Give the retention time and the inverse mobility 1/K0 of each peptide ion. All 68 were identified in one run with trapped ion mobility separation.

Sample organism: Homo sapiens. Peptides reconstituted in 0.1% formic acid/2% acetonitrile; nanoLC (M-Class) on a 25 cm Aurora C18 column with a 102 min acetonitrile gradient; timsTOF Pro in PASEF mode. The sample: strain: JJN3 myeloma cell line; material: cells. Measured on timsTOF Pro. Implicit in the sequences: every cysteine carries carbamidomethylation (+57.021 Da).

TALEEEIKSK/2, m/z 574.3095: 38.6 min, 1/K0 0.895
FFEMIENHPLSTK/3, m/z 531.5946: 75.2 min, 1/K0 0.839
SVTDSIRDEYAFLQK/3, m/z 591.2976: 85.7 min, 1/K0 0.834
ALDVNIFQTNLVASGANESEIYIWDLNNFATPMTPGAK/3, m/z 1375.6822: 116.7 min, 1/K0 1.255
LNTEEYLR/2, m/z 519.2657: 52.3 min, 1/K0 0.837
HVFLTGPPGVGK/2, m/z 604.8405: 53.8 min, 1/K0 0.893
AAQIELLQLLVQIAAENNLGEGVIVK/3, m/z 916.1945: 118.9 min, 1/K0 1.124
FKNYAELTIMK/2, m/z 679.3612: 67.3 min, 1/K0 0.965
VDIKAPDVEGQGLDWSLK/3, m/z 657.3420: 90.1 min, 1/K0 0.860
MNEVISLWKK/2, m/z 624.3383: 67.9 min, 1/K0 0.929
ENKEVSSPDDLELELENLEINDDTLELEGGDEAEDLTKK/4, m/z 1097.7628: 107.1 min, 1/K0 1.119
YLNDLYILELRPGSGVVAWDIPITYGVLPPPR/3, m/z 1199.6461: 114.8 min, 1/K0 1.173
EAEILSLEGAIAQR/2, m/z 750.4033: 91.1 min, 1/K0 0.997
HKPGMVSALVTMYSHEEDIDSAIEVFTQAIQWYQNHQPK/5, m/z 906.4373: 117.0 min, 1/K0 1.092
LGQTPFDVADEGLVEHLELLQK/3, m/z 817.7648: 106.5 min, 1/K0 1.027
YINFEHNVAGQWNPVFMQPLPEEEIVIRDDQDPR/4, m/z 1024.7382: 104.2 min, 1/K0 1.085
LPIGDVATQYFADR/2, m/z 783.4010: 91.3 min, 1/K0 1.014
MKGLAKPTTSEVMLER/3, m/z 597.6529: 52.9 min, 1/K0 0.846
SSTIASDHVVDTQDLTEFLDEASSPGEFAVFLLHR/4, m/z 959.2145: 114.6 min, 1/K0 1.066
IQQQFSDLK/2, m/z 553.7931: 47.2 min, 1/K0 0.882
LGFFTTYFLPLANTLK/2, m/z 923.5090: 114.8 min, 1/K0 1.158
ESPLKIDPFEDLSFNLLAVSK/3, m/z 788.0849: 111.5 min, 1/K0 0.919
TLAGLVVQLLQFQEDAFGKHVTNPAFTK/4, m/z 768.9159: 114.4 min, 1/K0 0.974
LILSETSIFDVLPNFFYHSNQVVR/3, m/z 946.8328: 115.1 min, 1/K0 1.031
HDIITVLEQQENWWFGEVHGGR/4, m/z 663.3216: 109.3 min, 1/K0 0.901
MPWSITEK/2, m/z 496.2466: 63.9 min, 1/K0 0.822
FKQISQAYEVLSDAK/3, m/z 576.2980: 73.9 min, 1/K0 0.834
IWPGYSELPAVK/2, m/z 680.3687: 85.7 min, 1/K0 0.968
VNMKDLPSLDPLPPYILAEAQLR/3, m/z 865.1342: 107.8 min, 1/K0 0.972
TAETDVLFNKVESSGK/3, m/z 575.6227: 66.8 min, 1/K0 0.848
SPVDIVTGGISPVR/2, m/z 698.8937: 83.1 min, 1/K0 0.961
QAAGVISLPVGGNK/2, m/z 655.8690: 67.2 min, 1/K0 0.928
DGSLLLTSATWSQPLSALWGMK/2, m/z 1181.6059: 116.6 min, 1/K0 1.303
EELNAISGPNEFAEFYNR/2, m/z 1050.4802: 94.5 min, 1/K0 1.171
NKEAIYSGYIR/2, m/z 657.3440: 49.8 min, 1/K0 0.939
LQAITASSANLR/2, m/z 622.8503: 54.2 min, 1/K0 0.911
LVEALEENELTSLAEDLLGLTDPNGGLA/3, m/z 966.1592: 119.2 min, 1/K0 1.135
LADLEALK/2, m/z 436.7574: 59.7 min, 1/K0 0.806
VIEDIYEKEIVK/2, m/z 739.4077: 65.9 min, 1/K0 1.021
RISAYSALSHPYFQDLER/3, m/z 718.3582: 78.7 min, 1/K0 1.001
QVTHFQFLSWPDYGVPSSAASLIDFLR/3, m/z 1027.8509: 115.1 min, 1/K0 1.058
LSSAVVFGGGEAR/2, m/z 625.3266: 59.6 min, 1/K0 0.912
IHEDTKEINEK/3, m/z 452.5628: 11.6 min, 1/K0 0.760
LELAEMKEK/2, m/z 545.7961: 42.7 min, 1/K0 0.883
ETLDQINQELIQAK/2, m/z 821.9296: 82.2 min, 1/K0 1.068
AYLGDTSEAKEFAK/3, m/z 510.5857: 54.1 min, 1/K0 0.823
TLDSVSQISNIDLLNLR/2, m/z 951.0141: 102.4 min, 1/K0 1.152
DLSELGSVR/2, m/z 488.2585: 60.3 min, 1/K0 0.804
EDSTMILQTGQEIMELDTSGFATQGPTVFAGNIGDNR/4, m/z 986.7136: 114.5 min, 1/K0 1.153
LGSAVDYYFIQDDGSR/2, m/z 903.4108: 86.9 min, 1/K0 1.087
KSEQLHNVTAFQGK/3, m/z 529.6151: 36.6 min, 1/K0 0.784
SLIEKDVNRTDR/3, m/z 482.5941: 32.7 min, 1/K0 0.759
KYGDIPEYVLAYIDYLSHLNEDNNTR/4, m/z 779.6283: 114.2 min, 1/K0 0.978
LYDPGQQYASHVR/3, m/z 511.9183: 50.1 min, 1/K0 0.806
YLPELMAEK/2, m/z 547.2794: 68.5 min, 1/K0 0.856
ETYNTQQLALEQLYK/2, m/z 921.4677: 84.7 min, 1/K0 1.076
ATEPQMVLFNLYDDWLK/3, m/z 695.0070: 115.3 min, 1/K0 0.890
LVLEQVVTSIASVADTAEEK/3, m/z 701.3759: 112.0 min, 1/K0 0.978
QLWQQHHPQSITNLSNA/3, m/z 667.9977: 62.5 min, 1/K0 0.848
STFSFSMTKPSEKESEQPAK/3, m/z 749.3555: 53.5 min, 1/K0 0.953
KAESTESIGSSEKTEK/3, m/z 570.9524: 11.2 min, 1/K0 0.862
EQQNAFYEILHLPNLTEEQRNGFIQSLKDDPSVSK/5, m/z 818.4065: 104.6 min, 1/K0 1.032
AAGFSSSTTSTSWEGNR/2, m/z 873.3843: 54.6 min, 1/K0 1.043
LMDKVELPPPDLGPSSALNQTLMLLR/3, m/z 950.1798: 109.5 min, 1/K0 1.020
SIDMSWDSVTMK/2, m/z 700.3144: 86.0 min, 1/K0 0.954
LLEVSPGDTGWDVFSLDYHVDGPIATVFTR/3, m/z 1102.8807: 113.0 min, 1/K0 1.098
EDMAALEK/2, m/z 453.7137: 40.3 min, 1/K0 0.783
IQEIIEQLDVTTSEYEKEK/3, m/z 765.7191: 88.4 min, 1/K0 0.974